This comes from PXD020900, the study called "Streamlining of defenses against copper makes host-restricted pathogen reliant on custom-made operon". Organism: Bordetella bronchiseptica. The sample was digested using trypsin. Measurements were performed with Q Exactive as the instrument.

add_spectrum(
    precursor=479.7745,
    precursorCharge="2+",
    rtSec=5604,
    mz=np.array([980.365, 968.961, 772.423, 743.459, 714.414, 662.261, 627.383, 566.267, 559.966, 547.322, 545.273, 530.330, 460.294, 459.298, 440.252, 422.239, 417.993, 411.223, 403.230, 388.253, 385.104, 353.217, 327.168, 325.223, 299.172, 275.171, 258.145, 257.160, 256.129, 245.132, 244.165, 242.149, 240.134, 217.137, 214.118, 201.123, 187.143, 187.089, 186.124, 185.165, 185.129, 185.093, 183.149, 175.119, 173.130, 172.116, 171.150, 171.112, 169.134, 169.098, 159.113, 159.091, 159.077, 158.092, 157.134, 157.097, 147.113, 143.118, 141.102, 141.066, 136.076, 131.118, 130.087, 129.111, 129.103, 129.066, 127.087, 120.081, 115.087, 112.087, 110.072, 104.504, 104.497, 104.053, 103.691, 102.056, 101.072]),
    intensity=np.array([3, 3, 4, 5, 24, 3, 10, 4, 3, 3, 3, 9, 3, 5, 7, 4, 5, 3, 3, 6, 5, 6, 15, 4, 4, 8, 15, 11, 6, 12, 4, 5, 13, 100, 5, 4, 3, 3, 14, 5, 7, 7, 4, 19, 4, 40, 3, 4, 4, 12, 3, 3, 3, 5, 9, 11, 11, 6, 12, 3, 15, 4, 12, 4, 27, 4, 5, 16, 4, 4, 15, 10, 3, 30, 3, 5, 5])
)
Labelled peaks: 147.113: y1, 275.171: y2, 388.253: y3, 530.330: y5, 627.383: y6, 714.414: y7, 245.132: b2, 129.103: y1-H2O, 130.087: y1-NH3, 257.160: y2-H2O, 258.145: y2-NH3, 217.137: a2, 240.134: internal-PAA, 256.129: internal-SPA, 327.168: internal-SPAA, 353.217: internal-PAAL, 101.072: immonium Q, 104.053: immonium M
Peptide candidates:
1. MISPAALQK, 0.99
PTMs: none
Elemental formula: C42H75N11O12S
Mass error: +2.8 ppm
Intensity explained: 47%
Taxon: Bordetella bronchiseptica
Observed mass: 957.534 Da